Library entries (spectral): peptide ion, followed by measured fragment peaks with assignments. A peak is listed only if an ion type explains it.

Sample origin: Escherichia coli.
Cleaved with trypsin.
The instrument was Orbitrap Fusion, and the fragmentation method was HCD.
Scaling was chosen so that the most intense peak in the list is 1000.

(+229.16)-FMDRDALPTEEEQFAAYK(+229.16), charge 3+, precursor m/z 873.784
120.081 (191) = immonium F
136.075 (457) = immonium Y
376.281 (1000) = y1
447.723 (184) = b5^2
539.346 (674) = y2
610.381 (849) = y3
623.312 (243) = b3
681.417 (401) = y4
694.852 (204) = b10-NH3^2
703.353 (488) = b10^2
761.410 (510) = b4-H2O
828.486 (334) = y5
896.427 (228) = b13^2
1061.538 (213) = b7-NH3
1078.560 (219) = b7
Confidence: 0.99

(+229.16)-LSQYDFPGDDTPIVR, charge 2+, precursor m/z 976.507
175.119 (488) = y1
257.160 (184) = y2-NH3
315.265 (307) = a1
343.260 (350) = b1
385.135 (163) = int PGDD
430.292 (348) = b2
467.298 (153) = y4-NH3
484.324 (211) = y4
558.351 (335) = b3
585.371 (1000) = y5
693.418 (132) = a4
700.398 (424) = y6
721.415 (125) = b4
836.440 (876) = b5
955.511 (119) = a6
969.498 (354) = y9
983.509 (399) = b6
1116.566 (712) = y10
1252.610 (149) = b9
1367.636 (211) = b10
1394.656 (110) = y12
Confidence: 0.99

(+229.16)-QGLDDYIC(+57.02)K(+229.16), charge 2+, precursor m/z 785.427
330.240 (236) = a1
358.235 (448) = b1
376.282 (362) = y1
415.256 (256) = b2
500.345 (166) = a3
528.340 (189) = b3
536.312 (618) = y2
643.367 (434) = b4
649.396 (226) = y3
758.394 (1000) = b5
776.422 (93) = p-H2O^2
776.911 (314) = p-NH3^2
812.460 (524) = y4
921.457 (439) = b6
927.486 (371) = y5
1006.545 (101) = a7
1034.540 (233) = b7
1042.513 (206) = y6
1155.594 (109) = y7
1194.574 (139) = b8
1212.614 (432) = y8
Confidence: 0.99

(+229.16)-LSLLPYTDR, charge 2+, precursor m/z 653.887
136.075 (98) = immonium Y
158.092 (118) = y1-NH3
175.119 (1000) = y1
273.119 (68) = y2-NH3
290.146 (54) = y2
362.170 (56) = int PYT
374.167 (89) = y3-NH3
477.197 (68) = int PYTD
634.282 (130) = y5-NH3
651.308 (236) = y5
656.460 (602) = b4
764.392 (67) = y6
877.476 (62) = y7
964.507 (166) = y8
Confidence: 0.99

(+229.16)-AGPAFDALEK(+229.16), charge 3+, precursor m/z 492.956
120.081 (475) = immonium F
244.160 (42) = y2-H2O^2
273.218 (43) = a1
301.213 (143) = b1
358.234 (282) = b2
376.281 (1000) = y1
487.313 (93) = y2-H2O
498.329 (155) = a4
505.324 (667) = y2
526.324 (605) = b4
560.329 (42) = y8^2
618.408 (184) = y3
645.397 (51) = a5
673.391 (69) = b5
689.445 (44) = y4
788.419 (290) = b6
859.455 (103) = b7
Confidence: 0.99